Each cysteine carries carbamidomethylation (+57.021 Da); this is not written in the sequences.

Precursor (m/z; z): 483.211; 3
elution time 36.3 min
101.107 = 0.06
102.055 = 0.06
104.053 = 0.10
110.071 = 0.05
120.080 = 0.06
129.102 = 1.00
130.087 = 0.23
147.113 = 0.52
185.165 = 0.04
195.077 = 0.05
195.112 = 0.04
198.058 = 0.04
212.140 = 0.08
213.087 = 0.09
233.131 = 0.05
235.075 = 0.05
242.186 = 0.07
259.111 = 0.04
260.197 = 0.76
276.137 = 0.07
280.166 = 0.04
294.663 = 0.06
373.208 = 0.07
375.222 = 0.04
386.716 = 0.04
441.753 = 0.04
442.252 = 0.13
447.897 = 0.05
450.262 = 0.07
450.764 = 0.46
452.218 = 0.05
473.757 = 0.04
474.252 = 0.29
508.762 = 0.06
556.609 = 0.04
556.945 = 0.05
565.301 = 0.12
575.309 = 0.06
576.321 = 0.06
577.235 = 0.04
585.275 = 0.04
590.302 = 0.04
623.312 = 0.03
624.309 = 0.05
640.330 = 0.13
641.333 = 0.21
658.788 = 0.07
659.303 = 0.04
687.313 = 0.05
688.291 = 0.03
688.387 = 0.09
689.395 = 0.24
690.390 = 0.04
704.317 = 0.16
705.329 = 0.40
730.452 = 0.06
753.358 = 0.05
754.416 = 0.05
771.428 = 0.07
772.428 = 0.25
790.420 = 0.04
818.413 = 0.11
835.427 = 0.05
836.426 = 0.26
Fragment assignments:
147.113: y1 +K
373.208: y3 +PE
585.275: y10²⁺
658.788: y11²⁺ +M(+15.99)
129.102: y1-H2O
130.087: y1-NH3
101.107: immonium K
102.055: immonium E
104.053: immonium M
110.071: immonium H
Leading candidate: MM(+15.99)DTHDTNLPEK
Match confidence: 0.75
Competing matches: M(+15.99)MDTHDTNLPEK [0.10]
Measured neutral mass: 1446.611 Da

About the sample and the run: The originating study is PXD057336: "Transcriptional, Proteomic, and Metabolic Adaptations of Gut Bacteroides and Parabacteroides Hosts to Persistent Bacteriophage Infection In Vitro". Proteins were cut into peptides with trypsin. Acquisition: HCD on Orbitrap Exploris 480.